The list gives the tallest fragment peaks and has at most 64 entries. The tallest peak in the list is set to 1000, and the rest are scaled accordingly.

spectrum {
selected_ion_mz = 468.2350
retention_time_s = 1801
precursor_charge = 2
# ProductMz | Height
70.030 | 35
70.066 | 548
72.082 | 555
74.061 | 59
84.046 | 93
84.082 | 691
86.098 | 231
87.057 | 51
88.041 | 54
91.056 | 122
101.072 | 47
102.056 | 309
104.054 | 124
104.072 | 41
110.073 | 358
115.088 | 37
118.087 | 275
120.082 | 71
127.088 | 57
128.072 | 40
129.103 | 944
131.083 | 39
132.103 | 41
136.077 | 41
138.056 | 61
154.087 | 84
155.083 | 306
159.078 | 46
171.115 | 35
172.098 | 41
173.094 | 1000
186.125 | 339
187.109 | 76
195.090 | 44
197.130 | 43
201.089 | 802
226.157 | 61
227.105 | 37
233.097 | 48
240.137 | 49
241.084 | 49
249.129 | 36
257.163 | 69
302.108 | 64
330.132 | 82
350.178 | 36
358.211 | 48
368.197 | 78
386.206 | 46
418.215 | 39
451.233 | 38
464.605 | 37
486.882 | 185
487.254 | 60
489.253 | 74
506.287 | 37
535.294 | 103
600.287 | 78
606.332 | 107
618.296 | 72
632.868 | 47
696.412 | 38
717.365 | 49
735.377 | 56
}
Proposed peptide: AEEAGKTMV
Probability correct: 0.99
Modified residues: none
Chemical formula: C38H66N10O15S
Calculated monoisotopic mass: 934.4430 Da
Cleavages seen: 6 of 8
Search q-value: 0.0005
From protein: Nucleolar pre-ribosomal-associated protein 1 (URB1, O60287)
Taxon: Homo sapiens
Precursor neutral mass: 934.455 Da
Assignments:
* 173.094 = a2
* 201.089 = b2
* 84.082 = K-NH3 immonium
* 72.082 = V immonium
* 102.056 = E immonium
* 118.087 = y1
* 104.054 = M immonium
* 606.332 = y6
* 535.294 = y5
* 84.046 = E-H2O immonium
* 330.132 = b3
* 368.197 = y7++
* 257.163 = internal AGK
* 74.061 = T immonium
* 735.377 = y7
* 717.365 = y7-H2O
* 358.211 = internal AGKT
* 386.206 = internal EAGK
* 418.215 = internal GKTM
* 249.129 = y2
* 350.178 = y3

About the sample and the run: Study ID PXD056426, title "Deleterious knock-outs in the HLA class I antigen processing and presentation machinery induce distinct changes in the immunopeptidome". The sample was taken from Homo sapiens. Recorded for this sample: strain: HAP1; material: cultured cells; extract: HLA class I immunopeptides (W6/32 immunoprecipitation). Undigested sample; no protease applied. Acquired on Q Exactive HF with HCD.